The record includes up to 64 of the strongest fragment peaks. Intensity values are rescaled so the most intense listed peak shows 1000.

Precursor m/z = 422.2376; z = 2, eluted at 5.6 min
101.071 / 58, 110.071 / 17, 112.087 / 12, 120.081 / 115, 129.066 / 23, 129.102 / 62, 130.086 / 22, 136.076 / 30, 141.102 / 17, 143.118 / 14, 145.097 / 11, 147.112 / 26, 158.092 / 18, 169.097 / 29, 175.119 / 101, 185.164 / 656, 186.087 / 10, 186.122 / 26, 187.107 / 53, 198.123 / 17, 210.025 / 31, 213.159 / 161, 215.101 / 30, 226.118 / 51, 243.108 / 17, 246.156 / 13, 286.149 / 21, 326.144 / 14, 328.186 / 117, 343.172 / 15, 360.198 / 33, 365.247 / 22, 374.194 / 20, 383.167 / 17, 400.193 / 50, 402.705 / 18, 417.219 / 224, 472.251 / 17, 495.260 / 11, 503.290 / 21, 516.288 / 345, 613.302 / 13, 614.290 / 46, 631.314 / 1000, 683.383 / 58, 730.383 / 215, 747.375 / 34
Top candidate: LVDVGGQR [0.50] or IVDVGGQR [0.50]
Marked peaks under the best match: imm(Q) (101.071); imm(R-NH3) (112.087); y1-NH3 (158.092); y1 (175.119); a2 (185.164); GQ internal (186.087); VD-CO internal (187.107); b2 (213.159); VD internal (215.101); GGQ internal (243.108); y2-NH3 (286.149); b3 (328.186); y3-NH3 (343.172); y3 (360.198); y4-NH3 (400.193); y4 (417.219); y5 (516.288); y6-H2O (613.302); y6-NH3 (614.290); y6 (631.314); y7 (730.383)

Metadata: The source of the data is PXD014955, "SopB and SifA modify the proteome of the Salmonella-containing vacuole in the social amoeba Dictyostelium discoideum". Species in the dataset: Dictyostelium discoideum and Salmonella enterica subsp. enterica serovar Typhimurium str. 14028S. The sample: fraction: gel slice 7. The digest was prepared with trypsin. For these measurements the instrument was Q Exactive and fragmentation was done by HCD.